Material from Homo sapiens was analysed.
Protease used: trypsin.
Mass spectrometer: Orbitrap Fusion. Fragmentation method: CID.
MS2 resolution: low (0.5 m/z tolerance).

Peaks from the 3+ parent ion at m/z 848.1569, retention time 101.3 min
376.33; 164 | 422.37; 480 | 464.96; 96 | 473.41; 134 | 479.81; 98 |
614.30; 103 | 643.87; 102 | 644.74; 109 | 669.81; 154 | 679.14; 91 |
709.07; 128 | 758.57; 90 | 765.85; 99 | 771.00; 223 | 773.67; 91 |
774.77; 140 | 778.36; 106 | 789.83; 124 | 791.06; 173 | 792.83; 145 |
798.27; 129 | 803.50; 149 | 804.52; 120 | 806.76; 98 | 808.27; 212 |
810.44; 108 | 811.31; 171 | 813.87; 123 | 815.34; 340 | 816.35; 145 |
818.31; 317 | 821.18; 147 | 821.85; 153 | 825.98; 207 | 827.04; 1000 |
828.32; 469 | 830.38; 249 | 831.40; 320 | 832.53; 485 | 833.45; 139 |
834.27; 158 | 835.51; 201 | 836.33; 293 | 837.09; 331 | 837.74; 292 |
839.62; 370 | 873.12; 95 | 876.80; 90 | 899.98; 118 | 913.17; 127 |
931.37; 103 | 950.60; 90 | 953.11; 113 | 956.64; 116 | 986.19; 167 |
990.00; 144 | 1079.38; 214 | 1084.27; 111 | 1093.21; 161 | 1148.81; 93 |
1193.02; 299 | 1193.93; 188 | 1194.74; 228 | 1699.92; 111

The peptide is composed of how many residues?
18 residues.

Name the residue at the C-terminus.
K = lysine.

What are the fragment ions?
422.37 (y5(2+)), 1079.38 (y17(2+)), 808.27 (y12(2+)), 986.19 (y15(2+)), 376.33 (y1), 792.83 (b12(2+)), 709.07 (y10(2+)), 899.98 (b14(2+)), 956.64 (b15(2+)), 1699.92 (b13), 1084.27 (b17(2+)), 644.74 (y9(2+)), 479.81 (y6(2+)), 464.96 (b6(2+)), 679.14 (b10(2+)), 758.57 (y11(2+))

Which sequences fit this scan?
(+229.16)-RGEK(+42.01)GEVVETVEDVIVRK(+229.16)
Chance of being right: 99%

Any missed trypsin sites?
The enzyme failed to cut after R1 and R17, giving a count of 2.

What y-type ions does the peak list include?
y1, y5, y6, y9, y10, y11, y12, y15 and y17.